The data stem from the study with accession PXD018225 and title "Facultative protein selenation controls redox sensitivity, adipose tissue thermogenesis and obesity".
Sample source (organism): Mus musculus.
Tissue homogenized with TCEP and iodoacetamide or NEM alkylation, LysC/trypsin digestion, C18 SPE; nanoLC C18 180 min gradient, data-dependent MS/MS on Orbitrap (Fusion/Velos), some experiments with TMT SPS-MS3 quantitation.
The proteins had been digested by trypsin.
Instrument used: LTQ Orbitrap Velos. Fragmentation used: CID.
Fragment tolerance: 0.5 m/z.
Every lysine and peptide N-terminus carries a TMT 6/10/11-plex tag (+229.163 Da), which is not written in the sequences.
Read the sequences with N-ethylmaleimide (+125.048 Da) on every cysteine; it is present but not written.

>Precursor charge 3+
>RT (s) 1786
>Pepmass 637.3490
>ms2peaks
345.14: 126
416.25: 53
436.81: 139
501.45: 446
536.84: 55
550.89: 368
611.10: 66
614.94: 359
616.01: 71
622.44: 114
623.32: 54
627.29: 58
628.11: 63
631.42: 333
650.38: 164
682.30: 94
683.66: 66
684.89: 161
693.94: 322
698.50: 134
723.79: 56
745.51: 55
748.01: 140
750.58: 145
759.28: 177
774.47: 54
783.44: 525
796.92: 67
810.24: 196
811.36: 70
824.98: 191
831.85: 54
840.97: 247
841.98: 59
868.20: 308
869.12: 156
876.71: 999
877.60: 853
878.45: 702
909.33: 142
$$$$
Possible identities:
#1 DAVKEVQASMMSR, probability 99%
Molecular formula: C74[13C]8H142N20[15N]2O25S2
Precursor error: +4.4 ppm
Intensity explained: 56%
Bond coverage: 12 of 12
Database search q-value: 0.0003
Protein's organism: Mus musculus
Residues whose order the peaks leave open: none
Identified fragments: 345.14 b1; 416.25 b2; 436.81 b4^2; 501.45 b5^2; 550.89 b6^2; 611.10 y5; 614.94 b7^2; 631.42 p-H2O^3; 650.38 b8^2; 682.30 y6; 684.89 b9-H2O^2; 693.94 b9^2; 698.50 y10^2; 748.01 y11^2; 750.58 b10-H2O^2; 759.28 b10^2; 774.47 y12-H2O^2; 783.44 y12^2; 810.24 y7; 811.36 y7+i; 824.98 b11^2; 868.20 b12^2; 909.33 y8